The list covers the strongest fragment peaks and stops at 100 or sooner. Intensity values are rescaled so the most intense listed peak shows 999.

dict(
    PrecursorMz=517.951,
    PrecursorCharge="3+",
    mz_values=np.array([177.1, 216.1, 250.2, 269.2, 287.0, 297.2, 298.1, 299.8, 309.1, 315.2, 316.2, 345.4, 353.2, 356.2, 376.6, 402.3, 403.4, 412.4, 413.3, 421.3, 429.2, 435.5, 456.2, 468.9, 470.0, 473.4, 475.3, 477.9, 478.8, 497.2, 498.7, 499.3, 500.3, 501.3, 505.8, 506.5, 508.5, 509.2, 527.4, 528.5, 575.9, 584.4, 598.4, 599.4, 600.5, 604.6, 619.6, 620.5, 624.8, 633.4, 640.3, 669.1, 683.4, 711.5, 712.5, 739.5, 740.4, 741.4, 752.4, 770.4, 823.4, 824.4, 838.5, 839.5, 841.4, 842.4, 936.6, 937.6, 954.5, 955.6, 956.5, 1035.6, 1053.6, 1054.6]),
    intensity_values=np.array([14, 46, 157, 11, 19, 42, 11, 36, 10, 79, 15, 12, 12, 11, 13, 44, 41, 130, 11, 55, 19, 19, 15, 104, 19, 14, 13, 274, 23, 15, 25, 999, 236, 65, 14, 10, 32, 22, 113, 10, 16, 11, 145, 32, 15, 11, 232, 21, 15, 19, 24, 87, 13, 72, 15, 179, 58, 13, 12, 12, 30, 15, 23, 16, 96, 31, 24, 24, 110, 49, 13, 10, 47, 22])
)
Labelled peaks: 402.3 y4, 499.3 y5 +P, 250.2 y5²⁺, 598.4 y6 +V, 299.8 y6²⁺, 711.5 y7 +L, 619.6 y13²⁺, 669.1 y14²⁺ +V, 216.1 b2 +NT, 315.2 b3 +V, 841.4 b9, 421.3 b9²⁺, 954.5 b10 +L, 477.9 b10²⁺, 1053.6 b11 +V, 527.4 b11²⁺, 297.2 b3-H2O, 823.4 b9-H2O, 936.6 b10-H2O, 468.9 b10-H2O²⁺, 412.4 b9-H2O²⁺ or b4, 500.3 y5 13C, 599.4 y6 13C, 712.5 y7 13C, 824.4 b9-H2O 13C, 842.4 b9 13C, 955.6 b10 13C, 1054.6 b11 13C
Candidates, best first:
  NTVPGDVSALVPGGLR (99%)
Chemical formula: C67H114N20O22
Observed mass: 1550.831 Da
Order taken from the database: N1-T2, P4-A9, G13-R16

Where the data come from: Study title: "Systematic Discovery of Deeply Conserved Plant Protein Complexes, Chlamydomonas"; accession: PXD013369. The specimen is from Chlamydomonas reinhardtii. Conditions of this sample: run type: fraction series; strain: UTEX 2337 (cell wall-less); material: whole cells; extract: nuclear extract (CelLytic PN kit); method: size exclusion fractionation (BioSep-SEC-s4000), Orbitrap Fusion; fraction: 34. Cleavage enzyme: trypsin. Low-resolution MS/MS; allow 0.5 m/z on fragment masses.